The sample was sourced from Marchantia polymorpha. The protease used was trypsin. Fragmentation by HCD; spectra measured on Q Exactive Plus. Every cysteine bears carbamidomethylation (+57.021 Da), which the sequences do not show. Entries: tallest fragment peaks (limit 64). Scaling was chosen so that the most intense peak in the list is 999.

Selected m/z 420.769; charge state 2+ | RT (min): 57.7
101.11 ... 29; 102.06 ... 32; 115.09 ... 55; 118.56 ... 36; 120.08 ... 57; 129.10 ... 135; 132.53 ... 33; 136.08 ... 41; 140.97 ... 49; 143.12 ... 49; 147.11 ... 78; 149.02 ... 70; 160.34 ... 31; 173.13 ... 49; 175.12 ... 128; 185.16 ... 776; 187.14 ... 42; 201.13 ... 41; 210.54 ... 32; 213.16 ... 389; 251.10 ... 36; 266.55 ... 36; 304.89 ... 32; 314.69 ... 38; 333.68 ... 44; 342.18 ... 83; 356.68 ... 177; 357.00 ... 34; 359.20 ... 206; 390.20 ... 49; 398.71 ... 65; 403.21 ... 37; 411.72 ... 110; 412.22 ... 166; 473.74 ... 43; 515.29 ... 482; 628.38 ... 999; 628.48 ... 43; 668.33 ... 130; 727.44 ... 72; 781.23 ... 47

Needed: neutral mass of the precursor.
Mass (neutral) 839.523 Da, computed as (m/z − 1.00728) × 2.

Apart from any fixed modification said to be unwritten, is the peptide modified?
The answer is no.

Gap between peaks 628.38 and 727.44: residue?
The difference is 99.06, which corresponds to valine (V), residue mass 99.07.

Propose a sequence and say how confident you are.
LVLGVPSR - 98%

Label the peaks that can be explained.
{"175.12": "y(1)", "185.16": "a(2)", "213.16": "b(2)", "314.69": "y(6)^2", "342.18": "y(3)-NH3", "359.20": "y(3)", "515.29": "y(5)", "628.38": "y(6)", "727.44": "y(7)"}

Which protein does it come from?
LAA1-like C-terminal TPR repeats domain-containing protein (Mp_4g20870, A0AAF6BC48), residues 500 to 507.

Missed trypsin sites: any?
None were missed.

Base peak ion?
m/z 628.38 is labelled y(6), which refers to the last 6 residues (LGVPSR), charge 1+.

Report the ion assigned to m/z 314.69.
m/z 314.69 is labelled y(6)^2, which refers to the last 6 residues (LGVPSR), charge 2+.